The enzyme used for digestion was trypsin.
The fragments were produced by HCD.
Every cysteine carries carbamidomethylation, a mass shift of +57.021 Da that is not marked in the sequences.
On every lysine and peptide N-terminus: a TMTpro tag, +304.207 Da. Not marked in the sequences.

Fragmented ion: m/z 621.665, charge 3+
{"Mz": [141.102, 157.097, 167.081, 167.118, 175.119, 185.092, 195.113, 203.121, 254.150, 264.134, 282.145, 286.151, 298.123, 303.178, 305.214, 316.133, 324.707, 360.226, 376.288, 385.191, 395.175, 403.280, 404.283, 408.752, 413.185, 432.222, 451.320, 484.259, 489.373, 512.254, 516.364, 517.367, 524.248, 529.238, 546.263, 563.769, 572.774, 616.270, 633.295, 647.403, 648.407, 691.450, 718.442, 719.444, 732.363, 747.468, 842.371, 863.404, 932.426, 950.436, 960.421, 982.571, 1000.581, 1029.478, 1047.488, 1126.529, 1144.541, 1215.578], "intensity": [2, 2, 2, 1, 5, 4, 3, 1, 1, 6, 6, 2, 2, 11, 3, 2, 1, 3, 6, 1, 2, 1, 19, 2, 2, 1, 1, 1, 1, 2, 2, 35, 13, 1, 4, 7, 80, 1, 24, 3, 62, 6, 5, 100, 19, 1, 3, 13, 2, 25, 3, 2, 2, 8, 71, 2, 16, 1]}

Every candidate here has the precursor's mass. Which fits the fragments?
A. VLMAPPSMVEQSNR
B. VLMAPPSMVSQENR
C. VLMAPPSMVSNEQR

Option C, VLMAPPSMVSNEQR. Matched b and y ions stand at 15 for A, 16 for B and 18 for C.

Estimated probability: 99%
Annotation:
719.44  b4
572.77  y10(2+)
1047.49  y9
648.41  b3
517.37  b2
950.44  y8
633.30  y5
404.28  b1
732.36  y6
1144.54  y10
524.25  y9(2+)
863.40  y7
303.18  y2
1029.48  y9-H2O
563.77  y10-H2O(2+)
264.13  int. PPS-H2O
691.45  a4
282.15  int. PPS
376.29  a1
175.12  y1
546.26  y4
185.09  int. PS
195.11  int. PP
305.21  cleaved tag
316.13  int. PSM
512.25  int. PPSMV
157.10  int. PS-CO
1126.53  y10-H2O
932.43  y8-H2O
982.57  b7-H2O
286.15  y2-NH3
1000.58  b7
413.19  int. PPSM
298.12  int. PSM-H2O
167.08  int. PS-H2O
616.27  y5-NH3
167.12  int. PP-CO
432.22  y3
529.24  y4-NH3
1215.58  y11
489.37  a2